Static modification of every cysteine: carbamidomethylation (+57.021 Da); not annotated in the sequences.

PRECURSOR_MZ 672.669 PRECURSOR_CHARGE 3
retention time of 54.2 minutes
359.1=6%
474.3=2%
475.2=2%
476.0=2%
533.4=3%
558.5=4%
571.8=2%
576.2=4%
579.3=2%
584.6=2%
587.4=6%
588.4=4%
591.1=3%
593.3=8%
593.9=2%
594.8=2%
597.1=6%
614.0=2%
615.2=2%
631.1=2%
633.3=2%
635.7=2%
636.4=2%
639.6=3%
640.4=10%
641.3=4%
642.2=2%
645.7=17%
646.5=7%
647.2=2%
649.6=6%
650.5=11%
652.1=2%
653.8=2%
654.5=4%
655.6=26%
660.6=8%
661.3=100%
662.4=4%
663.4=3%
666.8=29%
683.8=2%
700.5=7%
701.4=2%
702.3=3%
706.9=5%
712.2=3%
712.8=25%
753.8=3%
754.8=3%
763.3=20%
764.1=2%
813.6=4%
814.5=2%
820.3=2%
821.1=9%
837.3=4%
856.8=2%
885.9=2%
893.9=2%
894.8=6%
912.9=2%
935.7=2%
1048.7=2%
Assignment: QTDM(+15.99)TGSSQNHLLLDALR, 99%
Mods: oxidation on M4
Monoisotopic mass: 2014.9742 Da
Explained intensity: 28%
Protein: Kinesin-like protein KIF21B (Kif21b, Q9QXL1)
Position in protein: 1065-1082
Species: Mus musculus
Labelled peaks:
b5-NH3 576.2
y5 587.4
b5 593.3
b6-NH3 633.3
y11^2 640.4
p-H2O^3 666.8
y6 700.5
y6 13C 701.4
y13^2 712.8
y14^2 or b14-H2O^2 763.3
y7 813.6
y7 13C 814.5

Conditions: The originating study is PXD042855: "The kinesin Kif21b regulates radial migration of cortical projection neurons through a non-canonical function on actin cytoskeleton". Species: Mus musculus. Proteins were digested with trypsin. Measured on Orbitrap Exploris 480 (CID). The fragment scans are low resolution (about ±0.5 m/z).